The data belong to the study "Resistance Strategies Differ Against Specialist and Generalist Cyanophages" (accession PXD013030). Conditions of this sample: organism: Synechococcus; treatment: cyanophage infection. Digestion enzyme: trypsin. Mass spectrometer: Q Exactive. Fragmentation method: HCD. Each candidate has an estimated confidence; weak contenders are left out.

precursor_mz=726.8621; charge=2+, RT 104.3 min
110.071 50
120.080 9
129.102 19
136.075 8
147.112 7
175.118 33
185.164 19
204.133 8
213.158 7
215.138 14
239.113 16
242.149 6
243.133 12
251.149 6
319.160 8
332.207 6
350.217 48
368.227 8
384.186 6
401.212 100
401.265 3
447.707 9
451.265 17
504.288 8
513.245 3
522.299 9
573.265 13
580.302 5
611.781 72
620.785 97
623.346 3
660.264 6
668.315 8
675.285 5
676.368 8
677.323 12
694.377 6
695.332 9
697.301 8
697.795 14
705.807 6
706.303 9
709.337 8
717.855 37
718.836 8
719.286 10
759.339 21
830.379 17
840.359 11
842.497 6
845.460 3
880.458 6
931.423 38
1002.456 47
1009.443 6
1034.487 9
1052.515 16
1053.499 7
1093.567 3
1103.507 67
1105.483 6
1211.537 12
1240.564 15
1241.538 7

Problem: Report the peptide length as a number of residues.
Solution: Peptide length = 13 residues.

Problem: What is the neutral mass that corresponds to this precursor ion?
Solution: Subtract 1.00728 from the m/z and multiply the result by 2: 1451.710 Da.

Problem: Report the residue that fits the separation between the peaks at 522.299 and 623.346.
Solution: With a residue mass of 101.048, threonine (T) matches the gap of 101.047.

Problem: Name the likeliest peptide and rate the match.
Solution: VIHTATAWGDPER (prob. 99%)

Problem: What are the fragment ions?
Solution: [(110.071, "immonium H"), (175.118, "y1"), (185.164, "a2"), (213.158, "b2"), (239.113, "internal HT"), (251.149, "internal IH"), (332.207, "b3-H2O"), (350.217, "b3"), (384.186, "y3-NH3"), (401.212, "y3"), (451.265, "b4"), (504.288, "b5-H2O"), (522.299, "b5"), (573.265, "y5"), (611.781, "y11-H2O 2+"), (620.785, "y11 2+"), (623.346, "b6"), (668.315, "y12-H2O 2+"), (676.368, "b7-H2O"), (677.323, "y12 2+"), (694.377, "b7"), (717.855, "precursor-H2O 2+"), (759.339, "y6"), (830.379, "y7"), (880.458, "b8"), (931.423, "y8"), (1002.456, "y9"), (1034.487, "b10-H2O"), (1052.515, "b10"), (1103.507, "y10"), (1240.564, "y11")]

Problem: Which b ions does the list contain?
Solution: b2, b3, b4, b5, b6, b7, b8 and b10.